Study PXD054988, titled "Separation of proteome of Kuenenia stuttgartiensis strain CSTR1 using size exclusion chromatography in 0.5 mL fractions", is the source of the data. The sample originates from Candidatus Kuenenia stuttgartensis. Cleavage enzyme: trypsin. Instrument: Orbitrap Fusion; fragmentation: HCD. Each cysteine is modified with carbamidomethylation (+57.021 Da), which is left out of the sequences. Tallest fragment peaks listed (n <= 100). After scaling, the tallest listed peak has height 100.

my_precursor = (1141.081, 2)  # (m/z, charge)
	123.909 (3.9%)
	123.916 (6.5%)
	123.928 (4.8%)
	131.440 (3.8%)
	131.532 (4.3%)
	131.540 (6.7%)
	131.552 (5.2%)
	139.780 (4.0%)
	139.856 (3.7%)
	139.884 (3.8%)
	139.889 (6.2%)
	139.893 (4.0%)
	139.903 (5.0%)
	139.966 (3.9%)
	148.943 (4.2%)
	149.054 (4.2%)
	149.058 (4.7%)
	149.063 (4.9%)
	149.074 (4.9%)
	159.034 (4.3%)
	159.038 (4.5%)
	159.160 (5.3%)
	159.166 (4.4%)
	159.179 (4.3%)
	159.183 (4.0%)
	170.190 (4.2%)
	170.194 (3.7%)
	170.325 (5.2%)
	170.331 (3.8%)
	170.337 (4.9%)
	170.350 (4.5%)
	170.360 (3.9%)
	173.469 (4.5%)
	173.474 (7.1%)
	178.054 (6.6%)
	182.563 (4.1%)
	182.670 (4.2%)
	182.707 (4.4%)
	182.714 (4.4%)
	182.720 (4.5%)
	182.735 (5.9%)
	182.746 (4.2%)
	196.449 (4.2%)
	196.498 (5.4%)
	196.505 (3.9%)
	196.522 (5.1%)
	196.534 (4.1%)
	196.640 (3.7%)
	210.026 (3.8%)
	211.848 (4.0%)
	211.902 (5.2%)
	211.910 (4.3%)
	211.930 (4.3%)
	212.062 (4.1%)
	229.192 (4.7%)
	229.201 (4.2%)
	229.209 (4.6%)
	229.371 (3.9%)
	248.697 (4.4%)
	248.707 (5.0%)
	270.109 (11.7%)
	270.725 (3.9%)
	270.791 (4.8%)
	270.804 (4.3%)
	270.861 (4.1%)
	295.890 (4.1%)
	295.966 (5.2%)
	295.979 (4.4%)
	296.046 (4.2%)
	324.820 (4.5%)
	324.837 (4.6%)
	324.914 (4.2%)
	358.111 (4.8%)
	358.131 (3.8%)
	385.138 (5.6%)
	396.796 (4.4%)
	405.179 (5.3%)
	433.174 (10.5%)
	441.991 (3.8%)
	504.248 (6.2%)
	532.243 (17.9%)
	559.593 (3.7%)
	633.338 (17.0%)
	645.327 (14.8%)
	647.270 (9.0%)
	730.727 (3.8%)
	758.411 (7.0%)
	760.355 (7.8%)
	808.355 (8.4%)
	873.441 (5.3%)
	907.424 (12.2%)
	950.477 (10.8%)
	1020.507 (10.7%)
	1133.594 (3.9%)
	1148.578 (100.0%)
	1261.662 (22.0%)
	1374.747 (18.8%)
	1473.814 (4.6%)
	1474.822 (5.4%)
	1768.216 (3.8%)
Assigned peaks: 633.338 is y5 | 950.477 is y8 | 1148.578 is y10 | 1261.662 is y11 | 1374.747 is y12 | 1473.814 is y13 | 808.355 is b7 | 907.424 is b8 | 1020.507 is b9 | 1133.594 is b10 | 270.109 is int. DPG | 385.138 is int. DPGD | 433.174 is int. PGDY | 532.243 is int. PGDYV | 645.327 is int. PGDYVI | 1474.822 is y13 iso1
Likeliest peptide: FIDPGDYVIIPTPGYPPYTR
Confidence: 0.90
Other candidates: nothing close
PTMs: none | Monoisotopic mass: 2280.1467 Da | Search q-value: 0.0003 | Source protein: LL-diaminopimelate aminotransferase (dapC, Q1Q3U7) | Residues: 114-133 | Taxon: Kuenenia stuttgartiensis | Specificity: one end was not made by the enzyme | Stretches of unproven order: F1-Y7, P11-T12, P13-Y15, P16-R20